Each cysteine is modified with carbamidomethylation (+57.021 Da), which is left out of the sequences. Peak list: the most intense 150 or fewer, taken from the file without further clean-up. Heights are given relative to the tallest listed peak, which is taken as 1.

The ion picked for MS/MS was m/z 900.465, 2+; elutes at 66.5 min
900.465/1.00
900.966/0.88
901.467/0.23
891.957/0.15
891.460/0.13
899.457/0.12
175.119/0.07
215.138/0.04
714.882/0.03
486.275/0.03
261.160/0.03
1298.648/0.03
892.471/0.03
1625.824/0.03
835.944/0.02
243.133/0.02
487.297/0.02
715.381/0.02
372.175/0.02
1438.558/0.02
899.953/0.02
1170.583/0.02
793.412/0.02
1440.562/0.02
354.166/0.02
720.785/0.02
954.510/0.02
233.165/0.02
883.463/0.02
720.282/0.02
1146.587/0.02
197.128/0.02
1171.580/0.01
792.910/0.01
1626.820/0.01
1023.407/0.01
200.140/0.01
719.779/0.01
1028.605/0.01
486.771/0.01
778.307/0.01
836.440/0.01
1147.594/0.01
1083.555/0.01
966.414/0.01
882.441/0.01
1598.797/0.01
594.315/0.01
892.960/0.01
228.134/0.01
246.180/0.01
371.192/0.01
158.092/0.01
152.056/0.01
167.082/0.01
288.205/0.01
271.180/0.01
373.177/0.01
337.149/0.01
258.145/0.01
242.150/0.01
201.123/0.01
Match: EIELQSEAQREQALR
Est. probability: 0.99
Mods: none
Molecular formula: C74H126N24O28
Bond coverage: 8 of 14
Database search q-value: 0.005
From protein: Sugar ABC transporter, periplasmic sugar-binding protein (SPO0379, Q5LXG2)
Protein's organism: Ruegeria pomeroyi
Precursor neutral mass: 1798.915 Da
Fragment matches:
m/z 158.092: y1-NH3
m/z 175.119: y1
m/z 215.138: a2
m/z 242.150: int LQ
m/z 243.133: b2
m/z 271.180: y2-NH3
m/z 288.205: y2
m/z 354.166: b3-H2O
m/z 371.192: int ELQ
m/z 372.175: b3
m/z 373.177: b3 isotope
m/z 486.275: y8 2+
m/z 487.297: y4
m/z 594.315: y10 2+
m/z 714.882: y12 2+
m/z 715.381: y12 2+ isotope
m/z 835.944: y14 2+
m/z 836.440: y14 2+ isotope
m/z 883.463: y7-NH3
m/z 891.460: precursor-H2O 2+
m/z 891.957: precursor-H2O 2+ isotope
m/z 900.465: precursor 2+
m/z 900.966: precursor 2+ isotope
m/z 901.467: precursor 2+ 2nd isotope
m/z 954.510: y8-NH3
m/z 1083.555: y9-NH3
m/z 1170.583: y10-NH3
m/z 1171.580: y10-NH3 isotope
m/z 1298.648: y11-NH3
m/z 1625.824: b14
m/z 1626.820: b14 isotope

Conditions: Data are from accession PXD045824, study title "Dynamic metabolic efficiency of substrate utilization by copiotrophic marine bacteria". The study's record names Alteromonas macleodii and Ruegeria pomeroyi DSS-3. Sample details: strain: DSS-3; material: cells; medium: acetate. Enzyme used for proteolysis: trypsin. Spectrometer: Orbitrap Fusion.